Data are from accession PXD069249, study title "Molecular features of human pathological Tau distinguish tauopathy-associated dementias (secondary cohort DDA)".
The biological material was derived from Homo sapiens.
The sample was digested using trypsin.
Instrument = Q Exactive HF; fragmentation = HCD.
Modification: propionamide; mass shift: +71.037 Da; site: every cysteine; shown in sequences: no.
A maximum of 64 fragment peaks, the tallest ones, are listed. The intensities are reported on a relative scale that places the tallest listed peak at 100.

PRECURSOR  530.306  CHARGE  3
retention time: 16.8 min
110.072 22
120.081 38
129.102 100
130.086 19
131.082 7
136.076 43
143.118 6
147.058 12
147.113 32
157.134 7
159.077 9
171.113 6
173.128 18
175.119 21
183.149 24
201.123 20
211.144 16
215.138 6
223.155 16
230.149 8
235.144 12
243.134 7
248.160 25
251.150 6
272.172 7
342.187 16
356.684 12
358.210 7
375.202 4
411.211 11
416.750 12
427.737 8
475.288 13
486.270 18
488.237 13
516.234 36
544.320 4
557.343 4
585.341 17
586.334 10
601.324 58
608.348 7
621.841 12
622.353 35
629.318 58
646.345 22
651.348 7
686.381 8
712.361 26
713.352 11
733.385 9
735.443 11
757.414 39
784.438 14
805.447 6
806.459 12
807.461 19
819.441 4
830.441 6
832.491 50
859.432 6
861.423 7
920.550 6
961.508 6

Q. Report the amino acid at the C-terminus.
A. That is lysine (K).

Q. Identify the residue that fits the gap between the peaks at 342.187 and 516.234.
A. The two peaks differ by 174.047; this matches cysteine (C) with propionamide, residue mass 174.046.

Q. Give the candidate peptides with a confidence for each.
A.
  RGQCIKPLFGAVTK [0.99]

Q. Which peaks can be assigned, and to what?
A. y1 = 147.113; y2 = 248.160; y5 = 475.288; y6 = 622.353; y7 = 735.443; y8 = 832.491; y8^2 = 416.750; b3 = 342.187; b4 = 516.234; b5 = 629.318; b6 = 757.414; b7^2 = 427.737; b11^2 = 621.841; y1-H2O = 129.102; y1-NH3 = 130.086; y2-H2O = 230.149; y4-NH3^2 = 201.123; a4 = 488.237; a5 = 601.324; int PLF = 358.210; int FGAV = 375.202; int PLFGA = 486.270; int PLFGAV = 585.341; F immonium = 120.081

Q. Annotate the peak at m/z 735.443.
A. m/z 735.443 is labelled y7, which refers to the last 7 residues (LFGAVTK), charge 1+.

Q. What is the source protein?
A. Fibrillin-1 (FBN1, P35555), residues 667 to 680.